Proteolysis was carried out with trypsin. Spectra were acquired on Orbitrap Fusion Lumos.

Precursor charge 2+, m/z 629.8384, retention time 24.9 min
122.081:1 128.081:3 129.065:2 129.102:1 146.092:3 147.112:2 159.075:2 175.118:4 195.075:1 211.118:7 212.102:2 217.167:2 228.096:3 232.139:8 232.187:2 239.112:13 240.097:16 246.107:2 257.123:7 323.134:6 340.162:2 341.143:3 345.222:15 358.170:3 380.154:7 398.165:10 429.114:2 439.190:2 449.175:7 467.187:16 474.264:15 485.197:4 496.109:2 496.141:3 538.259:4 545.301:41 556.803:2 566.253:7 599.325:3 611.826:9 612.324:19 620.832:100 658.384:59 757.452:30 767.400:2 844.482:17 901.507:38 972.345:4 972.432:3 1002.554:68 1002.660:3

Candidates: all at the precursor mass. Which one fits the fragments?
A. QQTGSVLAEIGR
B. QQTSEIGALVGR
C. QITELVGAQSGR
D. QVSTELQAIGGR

Option A: QQTGSVLAEIGR. Looking at matched b and y ions, we get 12 for A, 6 for B, 2 for C and 2 for D.

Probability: 0.99
Assigned peaks:
y(1) 175.12
y(2) 232.14
y(3) 345.22
y(4) 474.26
y(5) 545.30
y(6) 658.38
y(7) 757.45
y(8) 844.48
y(9) 901.51
y(10) 1002.55
b(2) 257.12
b(3) 358.17
y(11)-H2O++ 556.80
b(2)-H2O 239.11
b(2)-NH3 240.10
b(3)-H2O 340.16
b(3)-NH3 341.14
b(4)-NH3 398.17
b(5)-NH3 485.20
b(8)-H2O 767.40
precursor-H2O++ 620.83
internal-TG 159.08
internal-TGS-H2O 228.10
internal-TGS 246.11